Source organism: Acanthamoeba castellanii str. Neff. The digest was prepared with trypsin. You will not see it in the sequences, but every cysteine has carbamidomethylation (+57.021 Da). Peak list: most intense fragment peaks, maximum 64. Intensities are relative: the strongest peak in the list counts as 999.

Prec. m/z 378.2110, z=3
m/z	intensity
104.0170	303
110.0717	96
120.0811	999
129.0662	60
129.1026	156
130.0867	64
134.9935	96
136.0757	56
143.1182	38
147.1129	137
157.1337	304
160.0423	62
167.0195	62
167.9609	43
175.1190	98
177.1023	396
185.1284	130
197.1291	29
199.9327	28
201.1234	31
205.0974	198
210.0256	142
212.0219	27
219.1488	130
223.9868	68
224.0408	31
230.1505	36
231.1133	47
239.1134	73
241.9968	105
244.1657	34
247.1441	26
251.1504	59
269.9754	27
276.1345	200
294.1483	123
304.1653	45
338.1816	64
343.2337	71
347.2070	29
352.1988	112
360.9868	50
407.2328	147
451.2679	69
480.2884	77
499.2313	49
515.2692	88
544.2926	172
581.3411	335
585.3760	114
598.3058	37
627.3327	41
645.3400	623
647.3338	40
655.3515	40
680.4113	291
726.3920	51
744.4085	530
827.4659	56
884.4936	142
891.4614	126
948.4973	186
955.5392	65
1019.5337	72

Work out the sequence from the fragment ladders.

At charge 3+, a precursor m/z of 378.2110 gives a neutral mass of 1131.611 Da.

y ions: C-terminus first, starting mass water plus a proton (19.018):
y1 147.1129: +128.0951 = K
y2 294.1483: +147.0354 = M(+15.99)
y3 407.2328: +113.0845 = L/I
y4 544.2926: +137.0598 = H
y5 645.3400: +101.0474 = T
y6 744.4085: +99.0685 = V
y8 948.4973: +204.0888 = a gap that fits F + G (order open)
y9 1019.5337: +71.0364 = A
Remainder from the last y ion to MH+: 113.08 = L/I

For the b series, read from the N-terminus and start from a proton (1.007):
b2 185.1284: +184.1211 = a gap that fits A + L/I (order open)
b? 726.3920: +541.2636 = an unassigned stretch
The gap from the last b ion to the whole peptide (MH+, less water) is 388.22, which corresponds to an unassigned stretch

Sequence with mass gaps: LA{204.0888}VTHLM(ox)K. I and L are not distinguished.

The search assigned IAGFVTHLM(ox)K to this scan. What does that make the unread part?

204.0888 = GF (calculated 204.090)
Calculated mass 1131.611 Da; observed 1131.611 Da.

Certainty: very high, 99%
Marked peaks: 147.1129 -> y1, 294.1483 -> y2, 407.2328 -> y3, 544.2926 -> y4, 645.3400 -> y5, 744.4085 -> y6, 948.4973 -> y8, 1019.5337 -> y9, 185.1284 -> b2, 726.3920 -> b7, 129.1026 -> y1-H2O, 130.0867 -> y1-NH3, 230.1505 -> y2-CH4SO, 343.2337 -> y3-CH4SO, 581.3411 -> y5-CH4SO, 627.3327 -> y5-H2O, 680.4113 -> y6-CH4SO, 884.4936 -> y8-CH4SO, 955.5392 -> y9-CH4SO, 157.1337 -> a2, 129.0662 -> int AG, 177.1023 -> int GF-CO, 201.1234 -> int VT, 205.0974 -> int GF, 219.1488 -> int FV-CO, 239.1134 -> int TH, 247.1441 -> int FV, 251.1504 -> int HL, 276.1345 -> int AGF, 304.1653 -> int GFV, 338.1816 -> int VTH, 352.1988 -> int THL, 451.2679 -> int VTHL, 499.2313 -> int THLM(ox), 110.0717 -> imm(H), 120.0811 -> imm(F)